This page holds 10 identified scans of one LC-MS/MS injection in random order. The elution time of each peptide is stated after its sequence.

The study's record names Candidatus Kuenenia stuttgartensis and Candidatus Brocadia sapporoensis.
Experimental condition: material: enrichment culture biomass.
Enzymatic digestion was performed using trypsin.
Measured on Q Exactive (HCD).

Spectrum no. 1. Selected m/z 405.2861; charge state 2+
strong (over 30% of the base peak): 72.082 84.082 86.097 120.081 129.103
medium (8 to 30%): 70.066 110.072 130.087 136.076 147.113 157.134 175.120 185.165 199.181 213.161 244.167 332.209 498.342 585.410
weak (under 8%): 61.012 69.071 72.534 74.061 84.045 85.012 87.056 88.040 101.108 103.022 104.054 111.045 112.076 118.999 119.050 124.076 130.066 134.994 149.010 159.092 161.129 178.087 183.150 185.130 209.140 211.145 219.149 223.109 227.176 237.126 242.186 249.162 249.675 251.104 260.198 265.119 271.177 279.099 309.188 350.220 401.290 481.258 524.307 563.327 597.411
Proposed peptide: LVVPLLR
Match confidence: probable
Also possible: nothing close
What each peak is: 70.066: imm(P) | 72.082: imm(V) | 86.097: imm(L/I) | 175.120: y1 | 183.150: internal-PL-CO | 185.165: a2 | 199.181: internal-LL-CO | 211.145: internal-PL | 213.161: b2 | 227.176: internal-LL | 249.675: y4^2 | 271.177: y2-NH3 | 401.290: y3 | 498.342: y4 | 597.411: y5
tR = 61.2 min

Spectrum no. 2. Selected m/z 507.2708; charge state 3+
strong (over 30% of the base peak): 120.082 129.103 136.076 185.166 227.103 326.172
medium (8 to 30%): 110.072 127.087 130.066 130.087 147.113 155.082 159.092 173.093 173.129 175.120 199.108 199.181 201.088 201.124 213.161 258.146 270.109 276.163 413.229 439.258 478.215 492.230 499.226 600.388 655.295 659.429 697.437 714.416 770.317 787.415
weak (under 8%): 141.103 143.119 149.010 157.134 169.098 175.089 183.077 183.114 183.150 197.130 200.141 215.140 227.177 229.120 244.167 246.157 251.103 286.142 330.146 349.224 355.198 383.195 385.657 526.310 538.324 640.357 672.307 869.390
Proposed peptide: VIPEVLVDYSEEK
Match confidence: confident
Also possible: nothing close
What each peak is: 129.103: y1-H2O | 130.066: y2-NH3^2 | 130.087: y1-NH3 | 136.076: imm(Y) | 147.113: y1 | 185.166: a2 | 213.161: b2 | 258.146: y2-H2O | 326.172: internal-PEV | 439.258: b4 | 492.230: y4 | 538.324: b5 | 655.295: y5 | 770.317: y6 | 869.390: y7
tR = 75.8 min

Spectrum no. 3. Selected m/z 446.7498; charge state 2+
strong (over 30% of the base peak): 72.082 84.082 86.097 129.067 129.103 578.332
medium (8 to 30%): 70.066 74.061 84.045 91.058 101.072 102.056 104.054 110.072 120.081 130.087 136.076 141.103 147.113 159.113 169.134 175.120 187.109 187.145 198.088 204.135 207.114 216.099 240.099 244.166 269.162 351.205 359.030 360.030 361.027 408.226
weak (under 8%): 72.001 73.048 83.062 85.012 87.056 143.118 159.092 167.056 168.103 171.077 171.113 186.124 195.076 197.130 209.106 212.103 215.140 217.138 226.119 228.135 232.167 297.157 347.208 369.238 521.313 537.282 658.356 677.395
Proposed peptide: AGSVGIGFGK
Match confidence: confident
Also possible: nothing close
What each peak is: 72.082: imm(V) | 84.082: imm(K-NH3) | 86.097: imm(L/I) | 101.072: a2 | 120.081: imm(F) | 129.067: b2 | 129.103: y1-H2O | 130.087: y1-NH3 | 143.118: internal-GI-CO | 147.113: y1 | 171.113: internal-GI | 186.124: y2-H2O | 187.109: y2-NH3 | 198.088: b3-H2O | 204.135: y2 | 216.099: b3 | 228.135: internal-GIG | 297.157: b4-H2O | 351.205: y3 | 408.226: y4 | 521.313: y5 | 578.332: y6 | 677.395: y7
tR = 34.9 min

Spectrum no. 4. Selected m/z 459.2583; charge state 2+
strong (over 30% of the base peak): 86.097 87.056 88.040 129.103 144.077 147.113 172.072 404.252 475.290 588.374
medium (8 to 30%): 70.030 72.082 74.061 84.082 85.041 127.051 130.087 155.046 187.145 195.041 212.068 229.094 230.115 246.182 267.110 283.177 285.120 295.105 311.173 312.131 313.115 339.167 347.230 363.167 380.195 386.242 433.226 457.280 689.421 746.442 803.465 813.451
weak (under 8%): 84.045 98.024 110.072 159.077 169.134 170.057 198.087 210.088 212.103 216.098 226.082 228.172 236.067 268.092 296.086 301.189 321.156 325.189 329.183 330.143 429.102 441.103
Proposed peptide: NGGTIAGTVK
Match confidence: confident
Also possible: nothing close
What each peak is: 72.082: imm(V) | 74.061: imm(T) | 84.082: imm(K-NH3) | 86.097: imm(L/I) | 87.056: a1 | 129.103: y1-H2O | 130.087: y1-NH3 | 144.077: a2 | 147.113: y1 | 155.046: b2-NH3 | 159.077: internal-GT | 172.072: b2 | 198.087: internal-GGT-H2O | 212.068: b3-NH3 | 212.103: internal-AGT-H2O | 216.098: internal-GGT | 228.172: y2-H2O | 229.094: b3 | 230.115: internal-AGT | 246.182: y2 | 312.131: b4-H2O | 313.115: b4-NH3 | 329.183: internal-GGTI | 330.143: b4 | 347.230: y3 | 386.242: y4-H2O | 404.252: y4 | 457.280: y5-H2O | 475.290: y5 | 588.374: y6 | 689.421: y7 | 746.442: y8 | 803.465: y9
tR = 10.8 min

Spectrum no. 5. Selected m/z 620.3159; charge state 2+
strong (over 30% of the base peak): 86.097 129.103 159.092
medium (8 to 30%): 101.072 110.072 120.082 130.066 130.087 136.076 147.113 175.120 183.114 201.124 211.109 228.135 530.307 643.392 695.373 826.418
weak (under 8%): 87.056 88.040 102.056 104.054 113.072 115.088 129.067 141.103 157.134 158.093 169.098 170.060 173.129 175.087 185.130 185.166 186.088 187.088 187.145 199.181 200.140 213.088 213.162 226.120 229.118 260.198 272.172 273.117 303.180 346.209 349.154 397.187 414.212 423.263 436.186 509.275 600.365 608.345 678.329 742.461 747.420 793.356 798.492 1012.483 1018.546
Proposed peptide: LNWMSGQYIK
Match confidence: confident
Also possible: nothing close
What each peak is: 86.097: imm(L/I) | 87.056: imm(N) | 101.072: imm(Q) | 104.054: imm(M) | 129.103: y1-H2O | 130.087: y1-NH3 | 136.076: imm(Y) | 147.113: y1 | 158.093: internal-GQ-CO | 159.092: imm(W) | 186.088: internal-GQ | 200.140: a2 | 211.109: b2-NH3 | 228.135: b2 | 260.198: y2 | 349.154: internal-GQY | 397.187: b3-NH3 | 414.212: b3 | 423.263: y3 | 436.186: internal-SGQY | 608.345: y5 | 695.373: y6 | 826.418: y7
tR = 69.0 min

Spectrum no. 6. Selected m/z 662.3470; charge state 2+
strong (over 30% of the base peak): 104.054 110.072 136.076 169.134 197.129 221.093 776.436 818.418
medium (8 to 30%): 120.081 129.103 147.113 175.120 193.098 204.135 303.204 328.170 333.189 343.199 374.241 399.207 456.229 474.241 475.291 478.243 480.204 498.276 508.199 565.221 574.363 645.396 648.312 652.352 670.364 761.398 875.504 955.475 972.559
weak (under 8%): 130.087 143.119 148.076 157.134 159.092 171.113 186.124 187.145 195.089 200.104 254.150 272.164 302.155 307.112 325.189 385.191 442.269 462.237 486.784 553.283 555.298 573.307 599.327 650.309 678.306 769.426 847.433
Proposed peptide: YGMPVMAVTAVGK
Match confidence: confident
Also possible: nothing close
What each peak is: 104.054: imm(M) | 129.103: y1-H2O | 130.087: y1-NH3 | 136.076: imm(Y) | 147.113: y1 | 186.124: y2-H2O | 193.098: a2 | 204.135: y2 | 221.093: b2 | 302.155: internal-VMA | 303.204: y3 | 328.170: internal-MPV | 343.199: internal-AVTA | 374.241: y4 | 385.191: internal-GMPV | 399.207: internal-PVMA | 475.291: y5 | 486.784: y10^2 | 498.276: internal-PVMAV | 574.363: y6 | 599.327: internal-PVMAVT | 645.396: y7 | 776.436: y8 | 875.504: y9 | 972.559: y10
tR = 68.5 min

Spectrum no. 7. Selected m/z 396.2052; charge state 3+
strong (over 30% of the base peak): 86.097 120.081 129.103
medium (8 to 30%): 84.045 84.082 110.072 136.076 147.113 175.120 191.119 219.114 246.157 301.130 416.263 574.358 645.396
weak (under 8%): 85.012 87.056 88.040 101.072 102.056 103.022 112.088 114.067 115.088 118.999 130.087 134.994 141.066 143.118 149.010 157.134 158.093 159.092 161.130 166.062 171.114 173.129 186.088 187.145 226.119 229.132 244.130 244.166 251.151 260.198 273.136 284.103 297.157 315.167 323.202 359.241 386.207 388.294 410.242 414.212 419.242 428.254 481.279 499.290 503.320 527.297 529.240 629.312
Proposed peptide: YHIDNQGIAR
Match confidence: confident
Also possible: nothing close
What each peak is: 84.045: imm(Q-NH3) | 86.097: imm(L/I) | 87.056: imm(N) | 88.040: imm(D) | 101.072: imm(Q) | 110.072: imm(H) | 112.088: imm(R-NH3) | 136.076: imm(Y) | 158.093: y1-NH3 | 175.120: y1 | 229.132: y2-NH3 | 246.157: y2 | 273.136: a2 | 301.130: b2 | 359.241: y3 | 414.212: b3 | 416.263: y4 | 527.297: y5-NH3 | 529.240: b4
tR = 29.8 min

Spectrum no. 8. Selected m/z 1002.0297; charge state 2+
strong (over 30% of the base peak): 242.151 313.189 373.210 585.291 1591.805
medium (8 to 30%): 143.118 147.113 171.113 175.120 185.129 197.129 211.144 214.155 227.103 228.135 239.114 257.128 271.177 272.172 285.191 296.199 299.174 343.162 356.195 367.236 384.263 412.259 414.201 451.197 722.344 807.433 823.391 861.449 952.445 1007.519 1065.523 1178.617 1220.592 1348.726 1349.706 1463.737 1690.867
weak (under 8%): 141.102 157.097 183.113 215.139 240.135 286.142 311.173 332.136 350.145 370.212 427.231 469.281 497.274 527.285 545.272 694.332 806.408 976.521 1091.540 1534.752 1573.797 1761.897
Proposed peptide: GAIAVGADGLIIETHPDPEK
Match confidence: confident
Also possible: nothing close
What each peak is: 143.118: internal-AV-CO | 147.113: y1 | 157.097: internal-VG | 171.113: internal-AV | 185.129: internal-AI | 214.155: a3 | 227.103: internal-PE | 228.135: internal-AVG | 239.114: internal-TH | 242.151: b3 | 285.191: a4 | 286.142: internal-DGL | 299.174: internal-AVGA | 313.189: b4 | 343.162: internal-VGAD | 350.145: internal-HPD | 373.210: y3 | 384.263: a5 | 412.259: b5 | 451.197: internal-THPD | 469.281: b6 | 585.291: y5 | 722.344: y6 | 807.433: b10-H2O | 823.391: y7 | 952.445: y8 | 1065.523: y9 | 1178.617: y10 | 1348.726: y12 | 1463.737: y13 | 1534.752: y14 | 1573.797: y15-H2O | 1591.805: y15 | 1690.867: y16 | 1761.897: y17
tR = 69.0 min

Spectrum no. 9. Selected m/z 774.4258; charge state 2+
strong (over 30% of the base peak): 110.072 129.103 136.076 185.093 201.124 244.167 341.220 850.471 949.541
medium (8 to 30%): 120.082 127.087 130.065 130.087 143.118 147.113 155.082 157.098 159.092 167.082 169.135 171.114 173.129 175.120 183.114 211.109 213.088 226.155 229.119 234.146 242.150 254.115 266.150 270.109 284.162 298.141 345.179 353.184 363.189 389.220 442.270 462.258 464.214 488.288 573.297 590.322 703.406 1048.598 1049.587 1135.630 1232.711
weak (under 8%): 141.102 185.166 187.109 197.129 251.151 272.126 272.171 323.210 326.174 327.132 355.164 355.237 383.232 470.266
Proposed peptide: EVSPSVVFIQVESK
Match confidence: confident
Also possible: nothing close
What each peak is: 120.082: imm(F) | 129.103: y1-H2O | 130.087: y1-NH3 | 147.113: y1 | 201.124: a2 | 211.109: b2-H2O | 229.119: b2 | 234.146: y2 | 254.115: internal-SPS-H2O | 266.150: internal-VSP-H2O | 272.126: internal-SPS | 284.162: internal-VSP | 298.141: b3-H2O | 341.220: internal-IQV | 345.179: y3-H2O | 363.189: y3 | 383.232: internal-PSVV | 389.220: internal-FIQ | 462.258: y4 | 470.266: internal-IQVE | 488.288: internal-VFIQ | 573.297: y5-NH3 | 590.322: y5 | 703.406: y6 | 850.471: y7 | 949.541: y8 | 1048.598: y9 | 1135.630: y10
tR = 76.2 min

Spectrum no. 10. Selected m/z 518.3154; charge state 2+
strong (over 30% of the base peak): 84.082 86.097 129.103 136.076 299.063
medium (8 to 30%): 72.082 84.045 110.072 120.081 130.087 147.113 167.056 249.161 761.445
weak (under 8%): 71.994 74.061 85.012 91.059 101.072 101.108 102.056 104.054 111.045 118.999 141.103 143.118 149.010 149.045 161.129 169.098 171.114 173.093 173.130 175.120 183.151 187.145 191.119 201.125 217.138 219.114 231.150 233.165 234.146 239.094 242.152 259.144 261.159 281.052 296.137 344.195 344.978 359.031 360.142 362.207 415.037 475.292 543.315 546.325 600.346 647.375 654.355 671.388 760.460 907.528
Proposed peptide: KFLTALQSK
Match confidence: confident
Also possible: nothing close
What each peak is: 74.061: imm(T) | 84.045: imm(Q-NH3) | 84.082: imm(K-NH3) | 86.097: imm(L/I) | 101.072: imm(Q) | 101.108: a1 | 120.081: imm(F) | 129.103: y1-H2O | 130.087: y1-NH3 | 147.113: y1 | 234.146: y2 | 259.144: b2-NH3 | 344.195: y3-H2O | 362.207: y3 | 475.292: y4 | 546.325: y5 | 647.375: y6 | 760.460: y7 | 907.528: y8
tR = 28.3 min